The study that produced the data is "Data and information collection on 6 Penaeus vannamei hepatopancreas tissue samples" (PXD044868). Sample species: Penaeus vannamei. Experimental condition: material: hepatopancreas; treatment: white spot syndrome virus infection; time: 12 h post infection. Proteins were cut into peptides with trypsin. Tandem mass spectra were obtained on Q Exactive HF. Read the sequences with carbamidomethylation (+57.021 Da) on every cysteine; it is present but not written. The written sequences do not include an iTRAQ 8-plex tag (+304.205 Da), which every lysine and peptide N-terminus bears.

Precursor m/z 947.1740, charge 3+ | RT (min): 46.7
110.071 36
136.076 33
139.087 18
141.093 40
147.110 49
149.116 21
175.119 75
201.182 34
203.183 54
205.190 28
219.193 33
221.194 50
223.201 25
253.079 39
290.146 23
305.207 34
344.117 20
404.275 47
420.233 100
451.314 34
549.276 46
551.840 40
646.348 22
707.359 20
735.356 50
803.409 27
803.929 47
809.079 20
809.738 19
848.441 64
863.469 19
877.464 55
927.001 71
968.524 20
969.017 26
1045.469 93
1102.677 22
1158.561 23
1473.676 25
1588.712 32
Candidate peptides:
  KEVHPEYDFVTQNNDVALL (60%)
Assigned peaks: {"1102.677": "b4+", "551.840": "b4++", "803.929": "b8++", "877.464": "b9++ +F", "927.001": "b10++ +V", "968.524": "b11-H2O++", "969.017": "b11-NH3++", "344.117": "internal-NND", "110.071": "immonium H", "136.076": "immonium Y", "305.207": "tag ion"}